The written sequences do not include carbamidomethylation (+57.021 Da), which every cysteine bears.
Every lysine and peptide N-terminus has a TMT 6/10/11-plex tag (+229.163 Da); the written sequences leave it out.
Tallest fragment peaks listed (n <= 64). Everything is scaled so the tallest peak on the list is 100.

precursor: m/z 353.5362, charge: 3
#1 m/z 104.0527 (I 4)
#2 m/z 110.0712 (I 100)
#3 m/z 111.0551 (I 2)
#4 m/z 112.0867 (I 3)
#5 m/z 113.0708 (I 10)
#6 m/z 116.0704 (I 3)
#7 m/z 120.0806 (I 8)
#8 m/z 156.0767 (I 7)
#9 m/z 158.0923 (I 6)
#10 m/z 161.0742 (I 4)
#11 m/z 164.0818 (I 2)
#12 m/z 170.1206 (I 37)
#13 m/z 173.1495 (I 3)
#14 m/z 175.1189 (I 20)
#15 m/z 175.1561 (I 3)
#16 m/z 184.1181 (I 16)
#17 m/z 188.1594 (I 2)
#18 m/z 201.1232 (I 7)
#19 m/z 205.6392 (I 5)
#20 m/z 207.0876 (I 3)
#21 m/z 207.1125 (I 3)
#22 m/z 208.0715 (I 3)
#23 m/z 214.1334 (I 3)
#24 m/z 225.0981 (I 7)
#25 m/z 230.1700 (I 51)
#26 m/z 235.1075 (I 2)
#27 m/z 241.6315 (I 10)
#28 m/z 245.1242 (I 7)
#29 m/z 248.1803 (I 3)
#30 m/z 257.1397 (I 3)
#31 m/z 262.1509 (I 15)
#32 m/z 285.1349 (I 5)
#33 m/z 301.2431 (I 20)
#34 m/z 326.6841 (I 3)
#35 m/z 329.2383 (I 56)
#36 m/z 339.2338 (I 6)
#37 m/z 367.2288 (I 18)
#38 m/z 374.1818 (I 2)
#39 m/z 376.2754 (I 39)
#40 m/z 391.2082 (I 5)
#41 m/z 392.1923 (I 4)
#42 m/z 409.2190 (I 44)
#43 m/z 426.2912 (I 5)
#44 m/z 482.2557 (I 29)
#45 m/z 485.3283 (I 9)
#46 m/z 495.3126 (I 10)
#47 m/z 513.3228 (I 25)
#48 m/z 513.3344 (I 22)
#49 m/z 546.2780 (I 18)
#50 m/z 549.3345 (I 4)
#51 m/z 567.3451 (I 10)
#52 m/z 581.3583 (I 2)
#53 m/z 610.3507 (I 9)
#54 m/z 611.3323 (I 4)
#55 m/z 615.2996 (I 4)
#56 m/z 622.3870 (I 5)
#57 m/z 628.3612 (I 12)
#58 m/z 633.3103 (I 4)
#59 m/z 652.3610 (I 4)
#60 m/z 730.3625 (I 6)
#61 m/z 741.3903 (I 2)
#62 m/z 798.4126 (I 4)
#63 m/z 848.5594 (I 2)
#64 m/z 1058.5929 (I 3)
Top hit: VPSHFSR (99%)
Modifications: only the fixed ones
Calculated mass: 1057.5872 Da
Mass error: -0.4 ppm
Matched intensity: 60%
Bond coverage: 6 of 6
Neutral mass: 1057.587 Da
Fragment annotation:
m/z 175.1189: y1 +R
m/z 262.1509: y2 +S
m/z 409.2190: y3 +F
m/z 546.2780: y4 +H
m/z 633.3103: y5 +S
m/z 730.3625: y6 +P
m/z 329.2383: b1 +V
m/z 426.2912: b2 +P
m/z 513.3228: b3 +S
m/z 158.0923: y1-NH3
m/z 245.1242: y2-NH3
m/z 391.2082: y3-H2O
m/z 392.1923: y3-NH3
m/z 615.2996: y5-H2O
m/z 495.3126: b3-H2O
m/z 301.2431: a1
m/z 485.3283: a3
m/z 1058.5929: parent
m/z 207.0876: internal SH-H2O
m/z 207.1125: internal FS-CO
m/z 225.0981: internal SH
m/z 235.1075: internal FS
m/z 257.1397: internal HF-CO
m/z 285.1349: internal HF
m/z 110.0712: Imm-H
m/z 112.0867: Imm-R-NH3
m/z 120.0806: Imm-F
m/z 230.1700: cleaved tag

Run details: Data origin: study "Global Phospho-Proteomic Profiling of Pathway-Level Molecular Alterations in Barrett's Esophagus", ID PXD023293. This sample is of Homo sapiens origin. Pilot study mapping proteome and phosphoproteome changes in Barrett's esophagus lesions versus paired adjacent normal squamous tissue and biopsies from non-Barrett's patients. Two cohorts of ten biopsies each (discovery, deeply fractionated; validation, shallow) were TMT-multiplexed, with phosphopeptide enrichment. Sample conditions: material: esophageal biopsy; multiplexed: Barrett's esophagus, paired adjacent normal and non-Barrett's control biopsies. Enzyme used for proteolysis: trypsin. Spectra from Q Exactive HF-X. Fragment peaks have been charge-reduced to 1+ wherever their charge could be determined.